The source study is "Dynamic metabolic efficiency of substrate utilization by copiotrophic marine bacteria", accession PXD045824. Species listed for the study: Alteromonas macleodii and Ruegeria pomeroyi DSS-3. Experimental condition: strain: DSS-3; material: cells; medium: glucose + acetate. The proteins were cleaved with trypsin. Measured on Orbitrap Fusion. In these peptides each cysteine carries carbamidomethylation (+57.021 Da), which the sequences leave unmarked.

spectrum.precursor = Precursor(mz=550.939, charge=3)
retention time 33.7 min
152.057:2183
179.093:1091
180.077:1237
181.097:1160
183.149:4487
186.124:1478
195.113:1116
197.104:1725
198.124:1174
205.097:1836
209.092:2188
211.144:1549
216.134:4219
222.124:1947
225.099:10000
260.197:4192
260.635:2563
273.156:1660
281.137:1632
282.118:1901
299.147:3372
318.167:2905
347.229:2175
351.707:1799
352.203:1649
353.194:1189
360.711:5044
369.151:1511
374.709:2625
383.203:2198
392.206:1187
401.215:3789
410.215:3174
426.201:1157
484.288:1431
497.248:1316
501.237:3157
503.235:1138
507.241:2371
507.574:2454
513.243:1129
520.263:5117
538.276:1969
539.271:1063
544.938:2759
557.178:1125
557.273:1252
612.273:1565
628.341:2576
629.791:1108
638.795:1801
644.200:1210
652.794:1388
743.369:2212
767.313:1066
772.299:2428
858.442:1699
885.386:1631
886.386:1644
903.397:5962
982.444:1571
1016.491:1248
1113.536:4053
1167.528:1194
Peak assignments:
y2: 260.20
y3: 347.23
y4: 484.29
y6: 628.34
y7: 743.37
y8: 903.40
y9: 1016.49
y10: 1113.54
y10++: 557.27
b2: 225.10
b3: 282.12
b4: 410.22
b5: 538.28
b6++: 318.17
b7++: 374.71
b11: 1167.53
b12++: 652.79
y8-H2O: 885.39
b4-H2O: 392.21
b5-H2O: 520.26
b5-H2O++: 260.64
b9-H2O++: 503.24
a2: 197.10
p-H2O+++: 544.94
PL-CO internal: 183.15
GK internal: 186.12
SK-H2O internal: 198.12
PL internal: 211.14
SK internal: 216.13
SGK internal: 273.16
HSK internal: 353.19
GSHS internal: 369.15
SGKQ internal: 401.22
y8-H2O M+1: 886.39
Matches:
* HSGKQPLCDGSHSKL 0.99
Modified residues: only the fixed ones; Calculated mass: 1649.7944 Da; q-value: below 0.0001; From protein: Iron-binding zinc finger CDGSH type domain-containing protein (SPO0943, Q5LUV9); Protein positions: 66-80; Species: Ruegeria pomeroyi; Neutral mass: 1649.795 Da; Residues the ladder does not order: H1-S2, G10-S11, K14-L15